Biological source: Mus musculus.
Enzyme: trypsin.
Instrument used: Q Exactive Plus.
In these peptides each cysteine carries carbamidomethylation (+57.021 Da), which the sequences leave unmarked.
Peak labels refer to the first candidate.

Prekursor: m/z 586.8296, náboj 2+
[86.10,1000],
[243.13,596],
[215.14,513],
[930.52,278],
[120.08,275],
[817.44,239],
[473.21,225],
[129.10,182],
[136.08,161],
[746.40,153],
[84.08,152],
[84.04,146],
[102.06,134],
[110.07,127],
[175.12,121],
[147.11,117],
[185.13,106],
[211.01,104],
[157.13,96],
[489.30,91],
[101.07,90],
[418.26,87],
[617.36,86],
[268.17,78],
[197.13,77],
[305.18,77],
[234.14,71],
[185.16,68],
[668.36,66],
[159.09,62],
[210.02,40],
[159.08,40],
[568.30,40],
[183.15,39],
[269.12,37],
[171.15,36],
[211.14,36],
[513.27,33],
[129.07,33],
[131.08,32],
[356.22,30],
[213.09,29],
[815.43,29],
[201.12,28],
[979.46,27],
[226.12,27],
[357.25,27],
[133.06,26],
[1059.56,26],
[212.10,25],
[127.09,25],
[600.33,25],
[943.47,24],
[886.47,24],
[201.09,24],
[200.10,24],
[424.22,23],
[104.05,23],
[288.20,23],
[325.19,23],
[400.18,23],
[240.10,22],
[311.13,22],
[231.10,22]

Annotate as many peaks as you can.
147.11 = y1; 234.14 = y2; 305.18 = y3; 418.26 = y4; 489.30 = y5; 617.36 = y6; 746.40 = y7; 817.44 = y8; 930.52 = y9; 1059.56 = y10; 243.13 = b2; 356.22 = b3; 129.10 = y1-H2O; 600.33 = y6-NH3; 215.14 = a2; 131.08 = internal-AS-CO; 157.13 = internal-LA-CO; 159.08 = internal-AS; 185.13 = internal-LA; 200.10 = internal-QA; 201.09 = internal-AE; 400.18 = internal-AEQA; 84.04 = Imm-E-H2O; 84.08 = Imm-K-NH3; 86.10 = Imm-L/I; 101.07 = Imm-Q; 102.06 = Imm-E

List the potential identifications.
LELAEQALASK [99%]

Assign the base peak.
m/z 86.10 is labelled Imm-L/I, which refers to the immonium ion of leucine or isoleucine.

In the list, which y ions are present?
y1, y2, y3, y4, y5, y6, y7, y8, y9 and y10.

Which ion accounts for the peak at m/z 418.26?
For m/z 418.26, the assignment is y4: the last 4 residues (LASK), charge 1+.

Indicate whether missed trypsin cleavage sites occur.
Missed sites: 0.